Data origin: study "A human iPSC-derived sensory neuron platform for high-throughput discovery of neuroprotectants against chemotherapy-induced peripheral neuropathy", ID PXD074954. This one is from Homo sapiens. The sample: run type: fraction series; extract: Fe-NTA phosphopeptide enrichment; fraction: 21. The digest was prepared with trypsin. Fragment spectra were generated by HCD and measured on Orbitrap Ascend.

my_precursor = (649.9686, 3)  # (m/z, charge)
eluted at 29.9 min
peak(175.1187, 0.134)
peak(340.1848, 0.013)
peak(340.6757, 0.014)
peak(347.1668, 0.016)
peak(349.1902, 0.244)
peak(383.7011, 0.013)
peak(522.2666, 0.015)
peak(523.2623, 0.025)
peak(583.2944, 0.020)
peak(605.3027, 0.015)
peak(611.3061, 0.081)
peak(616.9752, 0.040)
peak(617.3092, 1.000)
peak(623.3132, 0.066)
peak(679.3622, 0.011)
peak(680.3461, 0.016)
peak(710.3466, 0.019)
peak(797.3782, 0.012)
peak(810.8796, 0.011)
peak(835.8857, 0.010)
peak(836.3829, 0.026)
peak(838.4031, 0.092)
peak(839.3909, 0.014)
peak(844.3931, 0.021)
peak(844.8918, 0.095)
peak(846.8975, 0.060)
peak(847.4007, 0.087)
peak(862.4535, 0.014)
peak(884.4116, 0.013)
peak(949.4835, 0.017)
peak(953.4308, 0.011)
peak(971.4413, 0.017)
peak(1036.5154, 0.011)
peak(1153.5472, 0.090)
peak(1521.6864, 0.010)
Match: (+304.21)-GC(+57.02)TSSSSLS(+79.97)PPRGDR [0.99]
Modifications: a TMTpro tag on the N-terminus, carbamidomethylation on C2 and phosphorylation on S9
Elemental formula: C68[13C]7H128N23[15N]2O31PS
Calculated monoisotopic mass: 1946.8842 Da
Error: -0.1 ppm
Share of listed intensity explained: 79%
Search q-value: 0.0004
Protein: RNA-binding region-containing protein 3 (RNPC3, Q96LT9)
Organism: Homo sapiens
Observed mass: 1946.884 Da
Interpreted peaks: 175.1187 = y1; 347.1668 = y3; 349.1902 = y6²⁺; 522.2666 = b2; 623.3132 = b3; 710.3466 = b4; 797.3782 = b5; 884.4116 = b6; 971.4413 = b7; 583.2944 = y5-NH3; 679.3622 = y6-H2O; 680.3461 = y6-NH3; 340.1848 = y6-H2O²⁺; 340.6757 = y6-NH3²⁺; 383.7011 = y7-H3PO4²⁺; 605.3027 = b3-H2O; 953.4308 = b7-H2O; 1153.5472 = b9-H3PO4; 838.4031 = b14-H3PO4²⁺; 617.3092 = prec-H3PO4³⁺; 523.2623 = internal-PPRGD